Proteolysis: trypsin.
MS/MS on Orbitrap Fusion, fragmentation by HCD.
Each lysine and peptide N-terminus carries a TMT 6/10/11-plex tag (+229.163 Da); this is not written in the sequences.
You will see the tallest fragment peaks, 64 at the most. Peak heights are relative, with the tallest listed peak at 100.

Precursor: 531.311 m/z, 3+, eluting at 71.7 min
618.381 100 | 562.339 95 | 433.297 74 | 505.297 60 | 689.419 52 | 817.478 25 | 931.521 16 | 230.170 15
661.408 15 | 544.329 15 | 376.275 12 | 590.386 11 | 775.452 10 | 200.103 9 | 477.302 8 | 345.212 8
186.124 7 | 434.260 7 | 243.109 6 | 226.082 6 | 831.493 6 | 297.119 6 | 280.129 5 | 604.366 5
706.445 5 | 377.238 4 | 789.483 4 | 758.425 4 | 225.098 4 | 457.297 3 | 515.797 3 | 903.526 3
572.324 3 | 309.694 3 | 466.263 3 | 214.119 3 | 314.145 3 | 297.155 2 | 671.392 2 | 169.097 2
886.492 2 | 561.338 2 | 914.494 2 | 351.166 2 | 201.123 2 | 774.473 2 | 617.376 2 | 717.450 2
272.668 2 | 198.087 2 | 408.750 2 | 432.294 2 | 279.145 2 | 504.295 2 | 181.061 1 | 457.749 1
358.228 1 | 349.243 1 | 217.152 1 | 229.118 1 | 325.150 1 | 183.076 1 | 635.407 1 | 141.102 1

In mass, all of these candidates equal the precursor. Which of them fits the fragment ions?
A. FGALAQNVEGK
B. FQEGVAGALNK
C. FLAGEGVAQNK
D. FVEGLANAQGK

Answer: A

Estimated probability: 0.99
Ions assigned:
186.124 int. NV-CO
200.103 int. AQ
201.123 int. VE-CO
214.119 int. NV
217.152 y2(2+)
229.118 int. VE
230.170 cleaved tag
243.109 int. QN
272.668 y3-H2O(2+)
314.145 int. AQN
349.243 a1
376.275 y1
377.238 b1
433.297 y2
434.260 b2
477.302 a3
505.297 b3
544.329 y3-H2O
562.339 y3
590.386 a4
618.381 b4
661.408 y4
689.419 b5
758.425 y5-NH3
775.452 y5
789.483 a6
817.478 b6
903.526 a7
914.494 b7-NH3
931.521 b7